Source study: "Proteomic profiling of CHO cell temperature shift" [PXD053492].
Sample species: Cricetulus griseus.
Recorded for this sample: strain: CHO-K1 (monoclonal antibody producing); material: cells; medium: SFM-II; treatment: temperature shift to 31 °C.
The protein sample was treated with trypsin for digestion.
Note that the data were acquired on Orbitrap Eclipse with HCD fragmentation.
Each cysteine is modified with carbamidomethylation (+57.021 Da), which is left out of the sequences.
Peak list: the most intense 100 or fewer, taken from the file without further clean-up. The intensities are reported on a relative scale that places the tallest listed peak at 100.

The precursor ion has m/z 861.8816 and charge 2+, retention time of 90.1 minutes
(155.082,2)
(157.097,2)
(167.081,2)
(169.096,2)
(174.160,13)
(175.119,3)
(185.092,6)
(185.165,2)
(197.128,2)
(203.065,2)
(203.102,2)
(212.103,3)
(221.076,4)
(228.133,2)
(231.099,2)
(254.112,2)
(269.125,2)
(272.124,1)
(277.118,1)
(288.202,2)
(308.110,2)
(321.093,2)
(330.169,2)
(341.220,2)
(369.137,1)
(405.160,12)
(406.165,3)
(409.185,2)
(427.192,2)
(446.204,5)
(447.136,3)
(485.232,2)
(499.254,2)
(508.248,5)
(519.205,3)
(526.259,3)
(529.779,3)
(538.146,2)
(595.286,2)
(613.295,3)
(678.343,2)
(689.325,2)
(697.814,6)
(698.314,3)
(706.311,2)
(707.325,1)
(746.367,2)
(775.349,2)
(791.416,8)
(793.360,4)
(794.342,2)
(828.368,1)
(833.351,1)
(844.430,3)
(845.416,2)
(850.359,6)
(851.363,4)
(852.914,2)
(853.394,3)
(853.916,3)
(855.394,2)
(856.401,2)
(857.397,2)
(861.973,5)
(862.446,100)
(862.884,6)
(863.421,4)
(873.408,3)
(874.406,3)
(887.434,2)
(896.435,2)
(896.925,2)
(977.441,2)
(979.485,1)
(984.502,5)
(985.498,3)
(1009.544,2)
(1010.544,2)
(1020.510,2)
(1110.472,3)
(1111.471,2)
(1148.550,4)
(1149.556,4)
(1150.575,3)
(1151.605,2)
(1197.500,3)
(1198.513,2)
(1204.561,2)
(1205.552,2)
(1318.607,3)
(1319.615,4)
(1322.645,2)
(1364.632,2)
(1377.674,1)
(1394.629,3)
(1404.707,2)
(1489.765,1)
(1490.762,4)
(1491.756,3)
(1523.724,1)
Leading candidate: GGPGSAVSPYPSFNPSSD - very strong, 99%
Elemental formula: C75H107N19O28; Precursor mass error: -2.7 ppm; Cleavages seen: 10 of 17; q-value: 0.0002; Observed mass: 1721.749 Da; Specificity: one end was not made by the enzyme; Order not fixed by the main ion series: G1-P3, S5-A6, P9-Y10, P11-F13, S17-D18
Peak assignments:
221.076  y2
308.110  y3
405.160  y4
519.205  y5
850.359  y8
1110.472  y10
1197.500  y11
212.103  b3
269.125  b4
427.192  b6
526.259  b7
613.295  b8
873.408  b10
1204.561  b13
1318.607  b14
203.065  y2-H2O
409.185  b6-H2O
508.248  b7-H2O
595.286  b8-H2O
855.394  b10-H2O
845.416  a10
254.112  internal PSS-H2O
272.124  internal PSS
446.204  internal PSFN
499.254  internal PGSAVS
406.165  y4 13C
851.363  y8 13C
856.401  b10-H2O 13C
857.397  b10-H2O 13C2
874.406  b10 13C
1111.471  y10 13C
1198.513  y11 13C
1319.615  b14 13C